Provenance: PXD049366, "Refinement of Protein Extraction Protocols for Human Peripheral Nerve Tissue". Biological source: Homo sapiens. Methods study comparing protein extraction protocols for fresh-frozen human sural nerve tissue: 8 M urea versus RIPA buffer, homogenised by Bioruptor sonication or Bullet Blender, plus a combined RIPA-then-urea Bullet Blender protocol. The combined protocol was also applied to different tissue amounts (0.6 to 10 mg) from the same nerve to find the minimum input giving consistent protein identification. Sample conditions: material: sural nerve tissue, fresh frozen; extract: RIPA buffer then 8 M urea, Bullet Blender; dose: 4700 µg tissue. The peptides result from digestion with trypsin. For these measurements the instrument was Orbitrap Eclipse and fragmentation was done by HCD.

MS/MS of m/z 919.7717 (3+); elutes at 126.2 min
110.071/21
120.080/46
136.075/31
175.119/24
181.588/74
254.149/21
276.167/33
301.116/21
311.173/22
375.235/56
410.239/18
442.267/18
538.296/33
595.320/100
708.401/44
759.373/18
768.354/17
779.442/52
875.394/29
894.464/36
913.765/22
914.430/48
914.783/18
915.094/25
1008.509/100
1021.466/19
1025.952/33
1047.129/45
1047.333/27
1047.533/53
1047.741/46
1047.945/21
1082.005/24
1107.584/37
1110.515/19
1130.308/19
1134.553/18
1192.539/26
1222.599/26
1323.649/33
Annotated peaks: {"175.12": "y1 +R", "276.17": "y2 +T", "375.24": "y3 +V", "538.30": "y4 +Y", "595.32": "y5 +G", "708.40": "y6 +L", "779.44": "y7 +A", "894.46": "y8 +D", "1008.51": "y9 +N", "1107.58": "y10 +V", "1222.60": "y11 +D", "1323.65": "y12 +T", "442.27": "b5", "759.37": "b8 +DAM", "1021.47": "b10 +DF", "1134.55": "b11 +I", "254.15": "b3-H2O", "913.77": "precursor-H2O 3+", "301.12": "internal NDA", "120.08": "imm F", "136.08": "imm Y"}
Top candidate: LASAVDAMDFINDATDVNDALGYVTR 99%
Modified residues: none; Calculated monoisotopic mass: 2756.2963 Da; Precursor mass error: -1.1 ppm; Matched intensity: 57%; Bonds covered: 16 of 25; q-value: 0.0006; From protein: Collagen alpha-1(VI) chain (COL6A1, P12109); Position in protein: 900-925; Observed mass: 2756.293 Da; Stretches of unproven order: L1-V5, D6-M8, D9-F10, N12-A14